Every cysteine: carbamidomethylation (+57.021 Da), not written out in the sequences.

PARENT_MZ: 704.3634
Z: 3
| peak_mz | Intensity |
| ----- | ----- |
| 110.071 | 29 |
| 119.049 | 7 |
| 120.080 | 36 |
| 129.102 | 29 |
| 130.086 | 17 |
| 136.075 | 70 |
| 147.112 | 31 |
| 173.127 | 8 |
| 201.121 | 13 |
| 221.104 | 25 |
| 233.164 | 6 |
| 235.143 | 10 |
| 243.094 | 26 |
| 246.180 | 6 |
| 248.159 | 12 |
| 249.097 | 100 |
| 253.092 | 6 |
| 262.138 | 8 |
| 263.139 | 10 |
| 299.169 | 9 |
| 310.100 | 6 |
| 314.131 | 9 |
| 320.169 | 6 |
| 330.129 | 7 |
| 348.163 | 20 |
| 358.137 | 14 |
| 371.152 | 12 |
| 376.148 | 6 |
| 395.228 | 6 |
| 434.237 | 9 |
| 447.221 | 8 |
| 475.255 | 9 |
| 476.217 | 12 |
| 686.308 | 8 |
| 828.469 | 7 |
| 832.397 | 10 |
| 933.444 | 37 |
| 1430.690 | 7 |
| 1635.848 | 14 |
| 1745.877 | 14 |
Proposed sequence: (-17.03)-QHVQGVLDNTHAHFINAVK (very likely)
Modified residues: cyclisation to pyroglutamate on the N-terminus | Error: -1.2 ppm | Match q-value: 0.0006 | Precursor neutral mass: 2110.068 Da
Labelled peaks: y1 (147.112), y2 (246.180), y7 (828.469), y15 (1635.848), b2 (249.097), b3 (348.163), b4 (476.217), b17++ (933.444), y1-H2O (129.102), y1-NH3 (130.086), y16-H2O (1745.877), b15-NH3++ (832.397), a2 (221.104), a3 (320.169), int INA (299.169), imm. H (110.071), imm. F (120.080)

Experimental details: The proteins were cleaved with trypsin. For these measurements the instrument was Q Exactive. Note that fragments of known charge are reported as if singly charged.